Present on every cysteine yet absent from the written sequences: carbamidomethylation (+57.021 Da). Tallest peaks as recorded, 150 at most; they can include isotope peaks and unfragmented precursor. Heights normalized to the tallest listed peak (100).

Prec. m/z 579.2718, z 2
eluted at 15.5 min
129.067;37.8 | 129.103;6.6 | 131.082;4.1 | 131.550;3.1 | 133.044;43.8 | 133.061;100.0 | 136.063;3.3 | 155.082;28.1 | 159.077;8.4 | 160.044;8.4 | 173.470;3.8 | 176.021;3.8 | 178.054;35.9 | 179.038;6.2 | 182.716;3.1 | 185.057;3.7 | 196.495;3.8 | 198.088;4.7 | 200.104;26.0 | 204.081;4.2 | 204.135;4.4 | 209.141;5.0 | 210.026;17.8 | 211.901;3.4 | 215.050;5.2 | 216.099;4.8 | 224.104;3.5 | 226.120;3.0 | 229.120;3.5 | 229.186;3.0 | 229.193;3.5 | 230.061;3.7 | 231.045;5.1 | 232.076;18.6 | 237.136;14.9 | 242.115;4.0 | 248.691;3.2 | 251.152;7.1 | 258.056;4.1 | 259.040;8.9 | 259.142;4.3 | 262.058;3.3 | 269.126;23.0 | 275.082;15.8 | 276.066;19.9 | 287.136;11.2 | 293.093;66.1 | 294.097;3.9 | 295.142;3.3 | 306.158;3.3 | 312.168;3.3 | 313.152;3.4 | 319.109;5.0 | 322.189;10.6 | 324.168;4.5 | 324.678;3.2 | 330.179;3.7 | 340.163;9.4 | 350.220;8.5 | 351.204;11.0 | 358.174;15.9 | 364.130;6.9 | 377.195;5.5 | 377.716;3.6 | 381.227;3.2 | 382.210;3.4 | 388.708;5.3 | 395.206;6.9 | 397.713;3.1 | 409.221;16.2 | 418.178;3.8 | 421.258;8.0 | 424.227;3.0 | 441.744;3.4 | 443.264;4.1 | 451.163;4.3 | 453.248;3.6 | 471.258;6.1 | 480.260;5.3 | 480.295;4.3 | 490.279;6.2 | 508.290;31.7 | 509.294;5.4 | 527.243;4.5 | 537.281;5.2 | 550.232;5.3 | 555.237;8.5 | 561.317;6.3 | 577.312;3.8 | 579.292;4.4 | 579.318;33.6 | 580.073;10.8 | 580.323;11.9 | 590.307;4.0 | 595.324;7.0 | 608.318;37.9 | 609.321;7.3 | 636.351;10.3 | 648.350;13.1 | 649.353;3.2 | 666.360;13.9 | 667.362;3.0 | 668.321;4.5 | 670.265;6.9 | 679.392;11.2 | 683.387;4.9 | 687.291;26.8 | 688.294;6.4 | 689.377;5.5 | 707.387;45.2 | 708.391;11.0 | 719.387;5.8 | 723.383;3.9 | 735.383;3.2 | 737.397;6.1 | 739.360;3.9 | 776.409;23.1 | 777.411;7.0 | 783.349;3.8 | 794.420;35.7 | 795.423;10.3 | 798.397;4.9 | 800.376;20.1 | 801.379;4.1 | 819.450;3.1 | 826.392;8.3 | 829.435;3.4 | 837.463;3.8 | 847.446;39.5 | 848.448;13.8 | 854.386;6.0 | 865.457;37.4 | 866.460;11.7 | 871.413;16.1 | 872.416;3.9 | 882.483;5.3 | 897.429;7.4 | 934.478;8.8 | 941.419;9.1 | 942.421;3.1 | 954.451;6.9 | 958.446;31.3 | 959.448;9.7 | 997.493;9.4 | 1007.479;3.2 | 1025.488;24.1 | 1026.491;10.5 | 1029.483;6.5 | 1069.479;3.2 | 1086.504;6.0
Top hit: AGASAIHVSACN
ID confidence: 99%
Theoretical neutral mass: 1156.5295 Da
Bond coverage: 11 of 11
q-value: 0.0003
Peptide ends: one end was not made by the enzyme
Fragment ions:
129.07 b2+
131.08 int. AS-CO
133.04 C(cam) immonium
133.06 y1+
159.08 int. AS
198.09 int. GAS-H2O
200.10 b3+
204.08 int. AC-CO
209.14 int. HV-CO
216.10 int. GAS
232.08 int. AC
237.14 int. HV
251.15 int. IH
259.14 a4+
269.13 b4-H2O+
275.08 y2-H2O+
276.07 y2-NH3+
287.14 b4+
293.09 y2+
294.10 y2+ iso1
306.16 int. HVS-H2O
319.11 int. SAC
322.19 int. AIH
324.17 int. HVS
330.18 a5+
340.16 b5-H2O+
350.22 int. IHV
358.17 b5+
364.13 y3+
388.71 b9-H2O++
395.21 int. HVSA
397.71 b9++
409.22 int. SAIH
418.18 int. VSAC
421.26 int. AIHV
424.23 b10-H2O++
443.26 a6+
451.16 y4+
453.25 b6-H2O+
471.26 b6+
550.23 y5+
580.32 a7+
590.31 b7-H2O+
608.32 b7+
609.32 b7+ iso1
670.27 y6-NH3+
679.39 a8+
687.29 y6+
688.29 y6+ iso1
689.38 b8-H2O+
707.39 b8+
708.39 b8+ iso1
776.41 b9-H2O+
777.41 b9-H2O+ iso1
783.35 y7-NH3+
794.42 b9+
795.42 b9+ iso1
800.38 y7+
801.38 y7+ iso1
837.46 a10+
847.45 b10-H2O+
848.45 b10-H2O+ iso1
854.39 y8-NH3+
865.46 b10+
866.46 b10+ iso1
871.41 y8+
872.42 y8+ iso1
941.42 y9-NH3+
942.42 y9-NH3+ iso1
958.45 y9+
959.45 y9+ iso1
997.49 a11+
1007.48 b11-H2O+
1025.49 b11+
1026.49 b11+ iso1
1029.48 y10+
1069.48 y11-NH3+
1086.50 y11+

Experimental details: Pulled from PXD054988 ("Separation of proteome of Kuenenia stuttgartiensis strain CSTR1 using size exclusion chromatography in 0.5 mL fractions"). Derived from Candidatus Kuenenia stuttgartensis. Enzymatic digestion was performed using trypsin. Mass spectrometer: Orbitrap Fusion. Fragmentation method: HCD.